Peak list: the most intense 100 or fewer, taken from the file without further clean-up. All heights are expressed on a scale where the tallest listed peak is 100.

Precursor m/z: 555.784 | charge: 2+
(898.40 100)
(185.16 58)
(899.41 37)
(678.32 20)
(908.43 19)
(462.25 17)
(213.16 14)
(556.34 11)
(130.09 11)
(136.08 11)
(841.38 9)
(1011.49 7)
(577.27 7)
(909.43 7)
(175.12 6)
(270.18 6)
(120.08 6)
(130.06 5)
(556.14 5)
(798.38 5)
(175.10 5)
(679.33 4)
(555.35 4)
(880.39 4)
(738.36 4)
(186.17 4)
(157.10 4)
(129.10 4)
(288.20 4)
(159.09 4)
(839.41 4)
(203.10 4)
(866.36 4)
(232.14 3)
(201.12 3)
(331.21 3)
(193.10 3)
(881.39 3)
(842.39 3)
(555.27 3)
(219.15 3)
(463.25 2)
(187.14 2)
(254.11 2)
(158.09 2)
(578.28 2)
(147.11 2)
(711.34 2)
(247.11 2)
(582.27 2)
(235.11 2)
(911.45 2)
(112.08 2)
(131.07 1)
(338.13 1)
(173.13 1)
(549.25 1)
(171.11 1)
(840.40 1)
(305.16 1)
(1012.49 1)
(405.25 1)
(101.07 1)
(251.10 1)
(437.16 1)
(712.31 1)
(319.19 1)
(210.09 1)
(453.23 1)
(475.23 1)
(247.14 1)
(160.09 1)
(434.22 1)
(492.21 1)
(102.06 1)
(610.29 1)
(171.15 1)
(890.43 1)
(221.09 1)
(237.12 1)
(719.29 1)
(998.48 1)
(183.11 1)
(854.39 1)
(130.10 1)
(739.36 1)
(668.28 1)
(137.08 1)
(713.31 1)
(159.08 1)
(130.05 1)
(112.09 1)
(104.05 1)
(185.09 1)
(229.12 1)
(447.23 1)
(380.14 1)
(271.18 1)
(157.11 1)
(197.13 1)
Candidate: VIGYTDMVGR, probability 99%
PTMs: none
Calculated mass: 1109.5539 Da
Explained intensity: 68%
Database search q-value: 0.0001
Observed mass: 1109.553 Da
Order not shown by the fragments: none
Identified fragments: [(104.05, "imm M"), (112.09, "imm R-NH3"), (129.10, "internal-VG-CO"), (136.08, "imm Y"), (137.08, "imm Y M+1"), (157.10, "internal-VG"), (157.11, "y1-H2O"), (158.09, "y1-NH3"), (171.11, "internal-IG"), (175.12, "y1"), (185.16, "a2"), (186.17, "a2 M+1"), (193.10, "internal-GY-CO"), (213.16, "b2"), (221.09, "internal-GY"), (232.14, "y2"), (270.18, "b3"), (271.18, "b3 M+1"), (331.21, "y3"), (380.14, "internal-YTD"), (437.16, "internal-GYTD"), (462.25, "y4"), (463.25, "y4 M+1"), (577.27, "y5"), (578.28, "y5 M+1"), (678.32, "y6"), (679.33, "y6 M+1"), (841.38, "y7"), (842.39, "y7 M+1"), (880.39, "y8-H2O"), (881.39, "y8-H2O M+1"), (898.40, "y8"), (899.41, "y8 M+1"), (1011.49, "y9"), (1012.49, "y9 M+1")]

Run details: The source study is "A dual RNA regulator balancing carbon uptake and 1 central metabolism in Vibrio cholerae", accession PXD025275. The biological source of the sample is Vibrio cholerae O1 biovar El Tor str. N16961. Conditions of this sample: material: cell lysate immunoprecipitate; genotype: wild type with SPA-tagged vcdP over-expression plasmid; treatment: anti-FLAG pull-down; medium: LB; time: mid-log phase. Protein digestion was performed with trypsin. MS instrument: Q Exactive Plus | fragmentation: HCD.